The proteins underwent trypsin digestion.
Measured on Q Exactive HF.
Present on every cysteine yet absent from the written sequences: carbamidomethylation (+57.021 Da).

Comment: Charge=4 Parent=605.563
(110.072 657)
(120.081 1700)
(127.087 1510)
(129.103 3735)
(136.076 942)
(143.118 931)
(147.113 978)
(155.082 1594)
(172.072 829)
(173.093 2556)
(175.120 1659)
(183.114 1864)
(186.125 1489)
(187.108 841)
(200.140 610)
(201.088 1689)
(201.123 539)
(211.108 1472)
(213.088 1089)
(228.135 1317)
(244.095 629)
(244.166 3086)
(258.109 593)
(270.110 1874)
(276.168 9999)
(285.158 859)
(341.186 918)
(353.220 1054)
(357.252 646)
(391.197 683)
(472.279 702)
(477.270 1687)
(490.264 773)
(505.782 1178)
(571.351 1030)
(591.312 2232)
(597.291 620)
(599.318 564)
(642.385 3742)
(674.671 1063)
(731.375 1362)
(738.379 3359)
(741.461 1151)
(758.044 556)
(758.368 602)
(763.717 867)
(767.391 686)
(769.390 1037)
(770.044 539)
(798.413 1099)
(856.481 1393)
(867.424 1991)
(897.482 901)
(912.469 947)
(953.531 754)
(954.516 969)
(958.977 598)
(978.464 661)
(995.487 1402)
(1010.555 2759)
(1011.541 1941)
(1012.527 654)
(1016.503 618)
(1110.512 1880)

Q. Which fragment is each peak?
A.
120.08 → Imm-F
175.12 → y1
200.14 → a2
211.11 → b2-NH3
228.14 → b2
276.17 → y2
285.16 → b3
391.20 → y3
490.26 → y4
591.31 → y5
674.67 → y17+++
731.38 → y19+++
738.38 → y6
769.39 → y20+++
867.42 → y7
978.46 → y8-NH3
995.49 → y8
1110.51 → y9

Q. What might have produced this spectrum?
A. {"LNGLENRVEVGKDQEFTVDTR": "secure, 99%"}

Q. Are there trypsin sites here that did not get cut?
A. Missed cleavage count: 2; located after R7 and K12.

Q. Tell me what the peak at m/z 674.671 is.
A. The peak at m/z 674.671 comes from y17+++, that is, the last 17 residues (ENRVEVGKDQEFTVDTR), charge 3+.

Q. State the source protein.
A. Filamin-B (FLNB, O75369), residues 949 to 969.